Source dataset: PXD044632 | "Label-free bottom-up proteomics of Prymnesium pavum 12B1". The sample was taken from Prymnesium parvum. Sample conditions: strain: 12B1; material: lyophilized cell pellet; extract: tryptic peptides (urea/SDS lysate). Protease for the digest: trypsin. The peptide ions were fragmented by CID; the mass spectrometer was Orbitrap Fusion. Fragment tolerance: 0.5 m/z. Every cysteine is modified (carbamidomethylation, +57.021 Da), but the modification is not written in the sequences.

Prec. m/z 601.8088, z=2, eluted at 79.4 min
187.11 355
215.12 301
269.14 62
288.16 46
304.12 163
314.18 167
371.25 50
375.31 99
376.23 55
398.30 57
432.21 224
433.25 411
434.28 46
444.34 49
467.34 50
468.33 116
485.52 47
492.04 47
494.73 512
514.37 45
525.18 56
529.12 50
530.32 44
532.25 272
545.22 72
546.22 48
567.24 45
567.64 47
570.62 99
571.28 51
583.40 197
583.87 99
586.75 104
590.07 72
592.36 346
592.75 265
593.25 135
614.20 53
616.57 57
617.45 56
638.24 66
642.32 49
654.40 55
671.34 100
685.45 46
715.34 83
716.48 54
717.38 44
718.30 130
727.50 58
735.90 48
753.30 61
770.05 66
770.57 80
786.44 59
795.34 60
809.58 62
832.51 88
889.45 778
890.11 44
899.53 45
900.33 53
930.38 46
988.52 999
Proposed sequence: TLVGNWVEER 0.99
Explained intensity: 61% | Cleavages seen: 7 of 9 | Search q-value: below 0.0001 | From protein: Flagellar associated protein (AB1Y20_010535, A0AB34IPT2) | Position in protein: 28-37 | Organism: Prymnesium parvum | Residues whose order the peaks leave open: T1-L2, E9-R10
Labelled peaks:
| m/z | ion |
|---|---|
| 187.11 | a2+ |
| 215.12 | b2+ |
| 304.12 | y2+ |
| 314.18 | b3+ |
| 371.25 | b4+ |
| 433.25 | y3+ |
| 434.28 | y3+ isotope |
| 467.34 | b5-H2O+ |
| 468.33 | b5-NH3+ |
| 494.73 | y8++ |
| 532.25 | y4+ |
| 592.36 | precursor-H2O++ |
| 654.40 | b6-NH3+ |
| 671.34 | b6+ |
| 718.30 | y5+ |
| 753.30 | b7-NH3+ |
| 832.51 | y6+ |
| 889.45 | y7+ |
| 899.53 | b8+ |
| 988.52 | y8+ |